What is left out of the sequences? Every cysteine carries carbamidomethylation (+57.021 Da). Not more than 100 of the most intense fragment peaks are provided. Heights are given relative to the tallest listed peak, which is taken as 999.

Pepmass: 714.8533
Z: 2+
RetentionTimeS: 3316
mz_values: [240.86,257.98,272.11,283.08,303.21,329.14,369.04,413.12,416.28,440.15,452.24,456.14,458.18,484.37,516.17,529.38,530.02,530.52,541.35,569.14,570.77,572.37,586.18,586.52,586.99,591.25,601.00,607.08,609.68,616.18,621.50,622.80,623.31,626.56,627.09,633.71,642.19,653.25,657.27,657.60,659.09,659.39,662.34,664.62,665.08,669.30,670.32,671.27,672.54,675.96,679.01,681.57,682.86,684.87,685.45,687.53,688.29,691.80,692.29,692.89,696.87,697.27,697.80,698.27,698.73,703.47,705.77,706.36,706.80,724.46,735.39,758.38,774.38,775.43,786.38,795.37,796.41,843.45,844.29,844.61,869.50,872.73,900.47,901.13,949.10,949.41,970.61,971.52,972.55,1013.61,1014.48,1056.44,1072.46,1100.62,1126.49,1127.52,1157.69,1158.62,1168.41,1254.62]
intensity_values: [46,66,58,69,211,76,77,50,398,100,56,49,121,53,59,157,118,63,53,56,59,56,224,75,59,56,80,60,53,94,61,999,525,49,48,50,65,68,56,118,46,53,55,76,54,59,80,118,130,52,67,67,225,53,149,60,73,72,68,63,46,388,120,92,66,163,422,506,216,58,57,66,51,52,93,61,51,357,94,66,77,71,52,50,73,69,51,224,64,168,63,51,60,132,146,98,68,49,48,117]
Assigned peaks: 303.21 -> y2 +QR; 416.28 -> y3 +L; 529.38 -> y4 +L; 657.60 -> y5 +Q; 786.38 -> y6 +E; 843.45 -> y7 +G; 971.52 -> y8 +Q; 1100.62 -> y9 +E; 329.14 -> b4; 458.18 -> b5 +E; 586.18 -> b6 +Q; 900.47 -> b9 +GEQ; 1013.61 -> b10 +L; 1126.49 -> b11 +L; 1254.62 -> b12 +Q; 670.32 -> y12-H2O++; 440.15 -> b5-H2O; 569.14 -> b6-NH3; 705.77 -> precursor-H2O++; 844.29 -> y7 13C; 972.55 -> y8 13C; 1014.48 -> b10 13C; 1127.52 -> b11 13C
Putative IDs:
1. AGEAEQGEQLLQR [0.99]
Mods: none | Precursor mass error: -5.9 ppm | Share of listed intensity explained: 32% | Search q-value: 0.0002 | Protein match: PROP1-like PPR domain-containing protein (AB1Y20_000474, A0AB34K505) | Protein positions: 178-190 | Organism: Prymnesium parvum | Precursor neutral mass: 1427.692 Da | Residues the ladder does not order: A1-A4

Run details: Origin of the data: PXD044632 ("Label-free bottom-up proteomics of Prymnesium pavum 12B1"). The sample is from Prymnesium parvum. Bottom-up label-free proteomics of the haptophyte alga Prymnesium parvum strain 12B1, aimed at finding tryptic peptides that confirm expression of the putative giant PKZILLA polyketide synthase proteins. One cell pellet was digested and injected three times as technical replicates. Conditions of this sample: strain: 12B1; material: lyophilized cell pellet; extract: tryptic peptides (urea/SDS lysate). The enzyme used for digestion was trypsin. The instrument was Orbitrap Fusion, and the fragmentation method was CID. Low-resolution MS/MS; allow 0.5 m/z on fragment masses.